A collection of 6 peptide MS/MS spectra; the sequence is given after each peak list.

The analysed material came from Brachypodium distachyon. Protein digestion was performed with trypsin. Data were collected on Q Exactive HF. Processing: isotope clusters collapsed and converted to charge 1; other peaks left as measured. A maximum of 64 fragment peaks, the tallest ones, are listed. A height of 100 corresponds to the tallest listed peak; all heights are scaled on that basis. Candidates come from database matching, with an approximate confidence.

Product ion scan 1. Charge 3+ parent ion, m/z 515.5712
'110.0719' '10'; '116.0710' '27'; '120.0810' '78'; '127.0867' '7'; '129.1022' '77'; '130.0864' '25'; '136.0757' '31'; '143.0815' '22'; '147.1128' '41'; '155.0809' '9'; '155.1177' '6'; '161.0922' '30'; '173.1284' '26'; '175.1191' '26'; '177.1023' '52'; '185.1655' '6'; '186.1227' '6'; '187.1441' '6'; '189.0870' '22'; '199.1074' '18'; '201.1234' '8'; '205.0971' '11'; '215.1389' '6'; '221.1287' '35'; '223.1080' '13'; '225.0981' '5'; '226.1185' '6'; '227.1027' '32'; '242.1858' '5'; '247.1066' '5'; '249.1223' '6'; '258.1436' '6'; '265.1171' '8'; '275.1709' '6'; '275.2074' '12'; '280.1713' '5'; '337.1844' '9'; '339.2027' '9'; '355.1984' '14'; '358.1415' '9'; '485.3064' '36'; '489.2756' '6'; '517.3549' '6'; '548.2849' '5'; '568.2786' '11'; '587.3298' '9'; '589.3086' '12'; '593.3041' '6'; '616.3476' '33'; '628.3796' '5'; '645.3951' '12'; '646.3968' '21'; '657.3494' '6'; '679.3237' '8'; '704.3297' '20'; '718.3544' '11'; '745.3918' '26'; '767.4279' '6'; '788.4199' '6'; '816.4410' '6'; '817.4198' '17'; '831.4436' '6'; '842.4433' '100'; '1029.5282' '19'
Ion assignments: y_1 (175.12); y_5 (589.31); y_6 (704.33); y_7 (817.42); b_2 (205.10); a_2 (177.10); immonium F (120.08); immonium Y (136.08)
Assignment: GFSSEGYIDGKNDR (90%)
Mods: none
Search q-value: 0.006

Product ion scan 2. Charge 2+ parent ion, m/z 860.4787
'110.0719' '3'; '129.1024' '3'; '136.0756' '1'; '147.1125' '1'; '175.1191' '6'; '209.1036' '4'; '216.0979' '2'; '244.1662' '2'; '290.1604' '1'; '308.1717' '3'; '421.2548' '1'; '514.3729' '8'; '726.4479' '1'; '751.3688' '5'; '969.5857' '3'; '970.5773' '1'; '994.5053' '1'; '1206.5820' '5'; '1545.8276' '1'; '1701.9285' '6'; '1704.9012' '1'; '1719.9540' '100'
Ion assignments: y_1 (175.12); y_4 (514.37); y_6 (726.45); y_8 (969.59); b_2 (209.10); b_3 (308.17); b_4 (421.25); b_8 (751.37); b_10 (994.51); b_12 (1206.58); b_15 (1545.83); b_3-H2O (290.16); precursor (1719.95); GAS internal (216.10); immonium H (110.07)
Assignment: HAVLGASDSRPDLILR (90%)
Mods: none
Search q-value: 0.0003

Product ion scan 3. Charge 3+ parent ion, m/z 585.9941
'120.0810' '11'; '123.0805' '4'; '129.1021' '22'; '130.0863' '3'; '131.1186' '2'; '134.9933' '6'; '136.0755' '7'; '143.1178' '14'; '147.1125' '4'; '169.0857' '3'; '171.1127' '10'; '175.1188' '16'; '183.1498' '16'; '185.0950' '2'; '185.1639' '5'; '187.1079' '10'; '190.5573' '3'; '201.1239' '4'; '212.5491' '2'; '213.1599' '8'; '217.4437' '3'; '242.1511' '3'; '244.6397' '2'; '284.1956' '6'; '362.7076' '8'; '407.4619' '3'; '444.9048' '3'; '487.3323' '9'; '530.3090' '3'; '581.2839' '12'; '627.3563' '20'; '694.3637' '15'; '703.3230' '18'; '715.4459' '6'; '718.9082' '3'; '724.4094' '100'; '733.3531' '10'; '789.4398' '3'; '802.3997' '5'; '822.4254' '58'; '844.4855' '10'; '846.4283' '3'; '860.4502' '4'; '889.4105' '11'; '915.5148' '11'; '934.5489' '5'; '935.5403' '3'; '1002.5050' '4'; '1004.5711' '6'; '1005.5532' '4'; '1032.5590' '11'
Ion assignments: y_1 (175.12); y_6 (530.31); y_7 (627.36); y_8 (724.41); y_8²⁺ (362.71); y_10 (934.55); b_4 (581.28); b_5 (694.36); b_6 (822.43); b_8 (1032.56); a_8 (1004.57); LQ internal (242.15); immonium F (120.08); immonium Y (136.08)
Assignment: NRFYLQPLPPAAAAAR (90%)
Mods: none
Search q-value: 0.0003

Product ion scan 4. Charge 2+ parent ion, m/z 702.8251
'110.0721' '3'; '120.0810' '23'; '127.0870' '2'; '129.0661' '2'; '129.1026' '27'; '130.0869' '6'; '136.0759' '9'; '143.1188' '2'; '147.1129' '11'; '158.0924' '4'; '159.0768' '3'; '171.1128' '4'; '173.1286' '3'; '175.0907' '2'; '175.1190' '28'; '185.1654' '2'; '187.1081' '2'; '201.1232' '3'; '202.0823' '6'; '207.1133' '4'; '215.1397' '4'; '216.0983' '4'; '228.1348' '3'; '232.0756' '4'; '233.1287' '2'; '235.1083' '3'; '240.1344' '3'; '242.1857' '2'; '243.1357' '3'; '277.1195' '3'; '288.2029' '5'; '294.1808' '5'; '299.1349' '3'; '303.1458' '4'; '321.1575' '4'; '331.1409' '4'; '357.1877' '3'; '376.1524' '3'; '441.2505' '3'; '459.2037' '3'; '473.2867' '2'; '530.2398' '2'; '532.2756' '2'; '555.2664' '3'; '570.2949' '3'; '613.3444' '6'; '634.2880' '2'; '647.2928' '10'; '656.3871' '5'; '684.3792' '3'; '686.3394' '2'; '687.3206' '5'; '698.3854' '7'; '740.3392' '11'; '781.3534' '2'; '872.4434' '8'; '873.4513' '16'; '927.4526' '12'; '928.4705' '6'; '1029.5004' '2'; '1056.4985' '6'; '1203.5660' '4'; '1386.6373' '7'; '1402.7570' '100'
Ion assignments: y_1 (147.11); y_2 (294.18); y_3 (441.25); y_4 (570.29); y_5 (698.39); y_8 (927.45); y_9 (1056.50); y_10 (1203.57); b_3 (202.08); y_1-H2O (129.10); y_1-NH3 (130.09); b_4-H2O (331.14); immonium F (120.08)
Assignment: GGSFEGGDKEFFK (99%)
Mods: none
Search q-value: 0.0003

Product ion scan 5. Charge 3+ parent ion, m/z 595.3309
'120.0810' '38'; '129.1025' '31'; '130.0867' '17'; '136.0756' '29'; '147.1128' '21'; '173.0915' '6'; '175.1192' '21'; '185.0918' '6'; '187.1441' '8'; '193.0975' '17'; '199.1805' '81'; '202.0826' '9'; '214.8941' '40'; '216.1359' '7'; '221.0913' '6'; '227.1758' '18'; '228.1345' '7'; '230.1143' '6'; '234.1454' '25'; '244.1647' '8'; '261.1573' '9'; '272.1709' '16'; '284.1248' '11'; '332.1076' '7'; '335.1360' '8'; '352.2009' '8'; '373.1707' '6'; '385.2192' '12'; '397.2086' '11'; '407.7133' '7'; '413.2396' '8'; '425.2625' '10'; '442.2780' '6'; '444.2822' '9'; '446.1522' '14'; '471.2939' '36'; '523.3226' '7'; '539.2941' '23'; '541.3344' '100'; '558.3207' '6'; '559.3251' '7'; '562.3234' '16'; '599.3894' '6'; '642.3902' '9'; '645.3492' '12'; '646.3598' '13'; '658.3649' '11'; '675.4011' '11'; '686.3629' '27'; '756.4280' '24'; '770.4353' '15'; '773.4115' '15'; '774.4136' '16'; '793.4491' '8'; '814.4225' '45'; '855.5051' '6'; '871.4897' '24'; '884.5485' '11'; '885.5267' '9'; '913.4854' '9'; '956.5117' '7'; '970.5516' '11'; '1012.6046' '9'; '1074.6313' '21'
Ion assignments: y_1 (147.11); y_2 (234.15); y_4 (444.28); y_5 (541.33); y_7 (770.44); y_8 (871.49); y_9 (970.55); b_3 (385.22); b_5 (539.29); b_6 (686.36); b_7 (814.42); b_7²⁺ (407.71); b_8 (913.49); y_1-H2O (129.10); y_1-NH3 (130.09); y_2-H2O (216.14); y_5-H2O (523.32); a_6 (658.36); immonium F (120.08)
Assignment: IRDPGFQVTTQPPLSK (99%)
Mods: none
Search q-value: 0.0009

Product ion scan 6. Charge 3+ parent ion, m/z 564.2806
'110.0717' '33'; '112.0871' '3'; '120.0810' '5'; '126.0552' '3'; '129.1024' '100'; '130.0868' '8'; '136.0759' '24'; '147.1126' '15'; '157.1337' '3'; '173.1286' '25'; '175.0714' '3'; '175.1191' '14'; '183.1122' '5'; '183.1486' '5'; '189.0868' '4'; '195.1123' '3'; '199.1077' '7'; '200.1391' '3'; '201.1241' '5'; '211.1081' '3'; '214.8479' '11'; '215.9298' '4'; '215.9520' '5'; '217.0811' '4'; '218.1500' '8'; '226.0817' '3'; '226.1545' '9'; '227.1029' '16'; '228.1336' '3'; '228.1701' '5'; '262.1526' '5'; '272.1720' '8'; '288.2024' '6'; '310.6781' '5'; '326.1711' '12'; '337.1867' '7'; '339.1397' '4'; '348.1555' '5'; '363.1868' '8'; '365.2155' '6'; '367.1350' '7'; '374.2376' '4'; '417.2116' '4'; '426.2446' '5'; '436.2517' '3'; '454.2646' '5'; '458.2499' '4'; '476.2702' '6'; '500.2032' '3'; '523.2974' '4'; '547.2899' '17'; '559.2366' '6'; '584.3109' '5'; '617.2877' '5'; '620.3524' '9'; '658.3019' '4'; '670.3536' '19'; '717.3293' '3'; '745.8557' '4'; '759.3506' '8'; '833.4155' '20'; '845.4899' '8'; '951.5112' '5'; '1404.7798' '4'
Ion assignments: y_1 (147.11); y_3 (363.19); y_4 (476.27); y_6 (670.35); y_7 (833.42); y_7²⁺ (417.21); y_11²⁺ (617.29); y_13²⁺ (745.86); b_2 (201.12); b_7 (759.35); y_1-H2O (129.10); y_1-NH3 (130.09); b_2-H2O (183.11); a_2 (173.13); immonium H (110.07); immonium Y (136.08)
Assignment: SLKEGDEVYGHISEK (99%)
Mods: none
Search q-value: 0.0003